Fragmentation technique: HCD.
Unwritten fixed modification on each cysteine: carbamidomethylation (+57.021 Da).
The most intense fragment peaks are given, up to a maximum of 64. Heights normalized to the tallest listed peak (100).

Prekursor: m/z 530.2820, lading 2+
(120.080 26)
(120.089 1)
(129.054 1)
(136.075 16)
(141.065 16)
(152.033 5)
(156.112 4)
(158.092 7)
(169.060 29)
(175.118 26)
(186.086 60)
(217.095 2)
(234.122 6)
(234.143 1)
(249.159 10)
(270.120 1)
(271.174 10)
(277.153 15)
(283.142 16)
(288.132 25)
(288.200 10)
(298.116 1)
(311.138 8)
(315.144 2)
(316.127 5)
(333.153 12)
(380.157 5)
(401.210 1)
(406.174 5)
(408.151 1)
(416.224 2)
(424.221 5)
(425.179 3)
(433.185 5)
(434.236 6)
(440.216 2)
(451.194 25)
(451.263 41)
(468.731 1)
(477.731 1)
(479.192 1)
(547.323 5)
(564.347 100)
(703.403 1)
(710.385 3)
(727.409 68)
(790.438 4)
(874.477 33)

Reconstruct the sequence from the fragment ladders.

For precursor m/z 530.2820 and charge 2+: neutral mass 1058.549 Da.

From a start of water plus a proton (19.018), the y ions read from the C-terminal end:
y1 175.118: +156.100 = R
y2 288.200: +113.082 = L/I
y3 451.263: +163.063 = Y
y4 564.347: +113.084 = L/I
y5 727.409: +163.062 = Y
y6 874.477: +147.068 = F
Intact peptide (MH+) less the final y ion: 185.08 = a mass that would fit A + N, or G + Q

b ladder, starting at 1.007 for a proton, read from the N-terminus:
b2 186.086: +185.079 = a mass that would fit A + N, or G + Q
b3 333.153: +147.067 = F

Sequence with mass gaps: [gap 185.079]FYLYLR. Each L may be isoleucine.

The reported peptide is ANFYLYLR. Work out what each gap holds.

AN weighs 185.080, for the gap of 185.079.
Calculated mass 1058.555 Da; observed 1058.549 Da.

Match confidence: 99%
Identified fragments:
F immonium	120.080
Y immonium	136.075
a2+	158.092
b2-NH3+	169.060
y1+	175.118
b2+	186.086
int(YL-CO)	249.159
y2-NH3+	271.174
int(YL)	277.153
int(FY-CO)	283.142
y2+	288.200
int(FY)	311.138
b3-H2O+	315.144
b3-NH3+	316.127
b3+	333.153
int(FYL)	424.221
int(NFY)	425.179
y3-NH3+	434.236
int(YLY)	440.216
y3+	451.263
b4-NH3+	479.192
y4-NH3+	547.323
y4+	564.347
y5-NH3+	710.385
y5+	727.409
y6+	874.477